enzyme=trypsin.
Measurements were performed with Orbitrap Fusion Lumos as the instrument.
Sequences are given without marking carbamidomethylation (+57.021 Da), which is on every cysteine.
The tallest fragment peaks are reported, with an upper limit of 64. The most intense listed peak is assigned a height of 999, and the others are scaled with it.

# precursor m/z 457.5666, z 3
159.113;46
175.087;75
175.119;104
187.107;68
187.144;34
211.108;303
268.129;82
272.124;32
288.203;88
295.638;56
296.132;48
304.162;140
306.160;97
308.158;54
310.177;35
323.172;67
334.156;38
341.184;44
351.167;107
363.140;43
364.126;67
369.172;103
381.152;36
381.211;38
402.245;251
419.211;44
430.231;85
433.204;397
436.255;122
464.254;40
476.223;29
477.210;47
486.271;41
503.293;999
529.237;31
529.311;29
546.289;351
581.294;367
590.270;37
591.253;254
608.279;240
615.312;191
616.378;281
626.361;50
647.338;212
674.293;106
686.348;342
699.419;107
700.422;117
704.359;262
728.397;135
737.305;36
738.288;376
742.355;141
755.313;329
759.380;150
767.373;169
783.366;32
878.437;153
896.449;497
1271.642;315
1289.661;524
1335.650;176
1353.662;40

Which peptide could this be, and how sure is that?
QDHINM[Oxidation]ITNLR
Conf.: very strong

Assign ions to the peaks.
175.119  y1
288.203  y2
295.638  b5-H2O^2
296.132  b5-NH3^2
363.140  b3-H2O
364.126  b3-NH3
381.152  b3
402.245  y3
430.231  y7-H2O^2
476.223  b4-H2O
477.210  b4-NH3
486.271  y4-NH3
503.293  y4
590.270  b5-H2O
591.253  b5-NH3
608.279  b5
616.378  y5
699.419  y6-CH4SO
737.305  b6-H2O
738.288  b6-NH3
755.313  b6

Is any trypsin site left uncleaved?
It has none.

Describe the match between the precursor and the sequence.
The calculated value is m/z 457.5664, and the resulting error is +0.5 ppm.